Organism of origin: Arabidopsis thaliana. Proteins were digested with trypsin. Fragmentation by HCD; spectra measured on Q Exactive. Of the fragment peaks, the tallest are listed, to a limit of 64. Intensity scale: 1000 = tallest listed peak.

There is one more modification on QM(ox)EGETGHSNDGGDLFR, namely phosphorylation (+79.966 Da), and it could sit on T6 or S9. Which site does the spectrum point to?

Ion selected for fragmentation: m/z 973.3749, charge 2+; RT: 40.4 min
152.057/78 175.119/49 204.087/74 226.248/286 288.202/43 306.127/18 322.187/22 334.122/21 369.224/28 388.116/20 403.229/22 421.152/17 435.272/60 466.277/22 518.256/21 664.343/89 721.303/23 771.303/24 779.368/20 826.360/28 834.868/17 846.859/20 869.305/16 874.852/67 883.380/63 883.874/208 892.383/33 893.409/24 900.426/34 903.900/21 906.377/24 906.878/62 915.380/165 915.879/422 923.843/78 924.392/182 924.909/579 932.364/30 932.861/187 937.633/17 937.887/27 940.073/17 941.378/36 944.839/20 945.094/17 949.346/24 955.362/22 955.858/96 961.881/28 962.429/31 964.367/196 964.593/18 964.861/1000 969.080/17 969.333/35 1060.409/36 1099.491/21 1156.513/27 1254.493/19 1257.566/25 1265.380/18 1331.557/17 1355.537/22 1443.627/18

y9 at 1060.409 and y11 at 1254.493: consistent with S9, not with T6. Assigned site S9: QM(ox)EGETGHS(ph)NDGGDLFR.

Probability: 99%
Explained peaks: y1 175.119; y2 322.187; y3 435.272; y6 664.343; y7 779.368; y8 893.409; y9 1060.409; y11 1254.493; y12 1355.537; y14^2+ 771.303; y9-H3PO4 962.429; y10-H3PO4 1099.491; y11-H3PO4 1156.513; y12-H3PO4 1257.566; y14-H3PO4 1443.627; b3-NH3 388.116; b8-NH3 869.305; b9-H3PO4 955.362; b11-NH3 1265.380; p-H3PO4^2+ 924.392; p-CH4SO^2+ 941.378; p-H2O^2+ 964.367; p-NH3^2+ 964.861